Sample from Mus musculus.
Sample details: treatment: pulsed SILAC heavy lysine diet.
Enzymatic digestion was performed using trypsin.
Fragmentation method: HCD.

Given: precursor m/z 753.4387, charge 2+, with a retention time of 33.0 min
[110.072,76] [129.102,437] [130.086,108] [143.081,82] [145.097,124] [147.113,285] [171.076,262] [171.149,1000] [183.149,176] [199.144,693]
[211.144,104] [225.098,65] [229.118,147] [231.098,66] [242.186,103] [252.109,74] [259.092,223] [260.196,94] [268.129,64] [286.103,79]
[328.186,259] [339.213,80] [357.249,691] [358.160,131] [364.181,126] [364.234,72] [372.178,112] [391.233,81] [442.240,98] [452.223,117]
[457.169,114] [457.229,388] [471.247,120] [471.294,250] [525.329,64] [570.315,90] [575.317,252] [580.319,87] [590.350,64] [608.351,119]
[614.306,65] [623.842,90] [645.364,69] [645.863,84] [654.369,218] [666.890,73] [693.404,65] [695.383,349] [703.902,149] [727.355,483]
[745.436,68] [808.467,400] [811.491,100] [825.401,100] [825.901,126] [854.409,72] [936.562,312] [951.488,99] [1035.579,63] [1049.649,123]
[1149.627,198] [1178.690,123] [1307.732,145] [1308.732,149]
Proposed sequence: VVEELKLSHNPLK 0.99
Calculated mass: 1504.8613 Da
Intensity explained: 78%
Bond coverage: 12 of 12
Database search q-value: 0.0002
Protein match: Chondroadherin (Chad, O55226)
Location: 219-231
Species: Mus musculus
Peaks accounted for: 110.072 [Imm-H] | 129.102 [y1-H2O] | 130.086 [y1-NH3] | 147.113 [y1] | 171.149 [a2] | 183.149 [internal PL-CO] | 199.144 [b2] | 211.144 [internal PL] | 225.098 [internal SH] | 229.118 [internal VE] | 231.098 [internal EE-CO] | 242.186 [y2-H2O] | 252.109 [internal HN] | 259.092 [internal EE] | 260.196 [y2] | 328.186 [b3] | 357.249 [y3] | 358.160 [internal VEE] | 372.178 [internal EEL] | 452.223 [internal LSHN] | 457.229 [b4] | 471.247 [internal VEEL] | 471.294 [y4] | 525.329 [y9++] | 570.315 [b5] | 575.317 [b10++] | 608.351 [y5] | 623.842 [b11++] | 645.364 [y11-H2O++] | 645.863 [y11-H2O++ isotope] | 654.369 [y11++] | 695.383 [y6] | 703.902 [y12++] | 808.467 [y7] | 811.491 [b7] | 936.562 [y8] | 1035.579 [b9] | 1049.649 [y9] | 1149.627 [b10] | 1178.690 [y10] | 1307.732 [y11] | 1308.732 [y11 isotope]